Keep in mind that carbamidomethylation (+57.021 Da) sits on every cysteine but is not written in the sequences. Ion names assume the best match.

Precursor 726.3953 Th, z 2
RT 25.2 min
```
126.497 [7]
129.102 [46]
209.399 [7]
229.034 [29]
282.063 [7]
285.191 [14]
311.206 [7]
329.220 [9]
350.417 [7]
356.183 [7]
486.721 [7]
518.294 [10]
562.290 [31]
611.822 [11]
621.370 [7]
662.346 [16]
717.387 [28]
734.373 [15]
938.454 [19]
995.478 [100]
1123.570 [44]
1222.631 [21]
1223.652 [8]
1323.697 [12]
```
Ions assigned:
- y4, 518.294
- y6, 734.373
- y8, 938.454
- y9, 995.478
- y10, 1123.570
- y10^2+, 562.290
- y11, 1222.631
- y11^2+, 611.822
- y12, 1323.697
- y12^2+, 662.346
- b3, 329.220
- b3-18, 311.206
- prec-18^2+, 717.387
- VKG internal, 285.191
First choice: KTVKGGFSETRIE, very strong
PTMs: none
Elemental formula: C63H106N18O21
Theoretical neutral mass: 1450.7780 Da
Error: -1.3 ppm
Share of listed intensity explained: 72%
Bonds covered: 7 of 12
From protein: Band 4.1-like protein 1 (EPB41L1, Q9H4G0)
Organism: Homo sapiens
Residues whose order the peaks leave open: G6-F7, S8-E9, T10-E13

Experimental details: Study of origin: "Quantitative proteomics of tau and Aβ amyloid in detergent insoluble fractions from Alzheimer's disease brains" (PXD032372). In terms of species, the sample is from Homo sapiens. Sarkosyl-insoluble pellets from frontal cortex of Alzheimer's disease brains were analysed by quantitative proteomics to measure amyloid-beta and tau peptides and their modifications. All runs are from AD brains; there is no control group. Conditions of this sample: material: frontal cortex; clinical group: Alzheimer's disease. Digestion enzyme: Lys-N. Instrument: Orbitrap Eclipse; fragmentation: HCD.